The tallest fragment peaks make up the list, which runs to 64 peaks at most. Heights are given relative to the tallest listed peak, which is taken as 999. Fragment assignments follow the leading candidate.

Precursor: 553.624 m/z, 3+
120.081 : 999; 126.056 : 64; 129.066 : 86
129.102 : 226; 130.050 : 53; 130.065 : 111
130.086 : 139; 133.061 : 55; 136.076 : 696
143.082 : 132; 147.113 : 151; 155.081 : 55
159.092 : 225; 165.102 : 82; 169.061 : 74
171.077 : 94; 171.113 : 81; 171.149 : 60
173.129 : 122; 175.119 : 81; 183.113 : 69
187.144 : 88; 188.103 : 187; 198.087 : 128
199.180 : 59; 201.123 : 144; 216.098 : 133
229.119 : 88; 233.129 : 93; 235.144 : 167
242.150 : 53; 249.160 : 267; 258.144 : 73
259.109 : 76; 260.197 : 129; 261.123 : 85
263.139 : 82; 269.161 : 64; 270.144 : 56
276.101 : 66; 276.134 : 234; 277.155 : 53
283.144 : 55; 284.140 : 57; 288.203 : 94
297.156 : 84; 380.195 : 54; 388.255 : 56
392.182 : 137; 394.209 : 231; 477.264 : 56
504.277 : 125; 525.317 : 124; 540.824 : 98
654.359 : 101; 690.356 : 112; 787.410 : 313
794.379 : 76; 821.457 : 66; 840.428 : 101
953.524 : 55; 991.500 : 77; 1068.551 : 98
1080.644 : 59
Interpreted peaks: 147.11 = y1, 388.26 = y3, 525.32 = y4, 654.36 = y5, 840.43 = y6, 953.52 = y7, 477.26 = y7^2, 1068.55 = y8, 216.10 = b2, 129.10 = y1-H2O, 130.09 = y1-NH3, 258.14 = y2-NH3, 198.09 = b2-H2O, 297.16 = b3-H2O, 188.10 = a2, 380.20 = int EHL, 392.18 = int YLD, 136.08 = imm. Y, 159.09 = imm. W
Assignment: NTVYLDLWEHLQK, secure
Formula: C77H115N19O22 | Calculated mass: 1657.8464 Da | Intensity explained: 34% | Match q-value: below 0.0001 | Source protein: Aminopeptidase N (Anpep, P97449) | Location: 510-522 | Protein's organism: Mus musculus | Observed mass: 1657.850 Da | Stretches of unproven order: N1-T2, V3-L5, L11-Q12

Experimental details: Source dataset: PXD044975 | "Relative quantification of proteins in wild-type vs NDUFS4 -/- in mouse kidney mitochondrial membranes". Sample organism: Mus musculus. Sample details: material: kidney mitochondrial membranes; genotype: wild type; health: healthy; time: age 4-5 weeks. Protease used: trypsin. Fragment spectra were generated by HCD and measured on Q Exactive HF.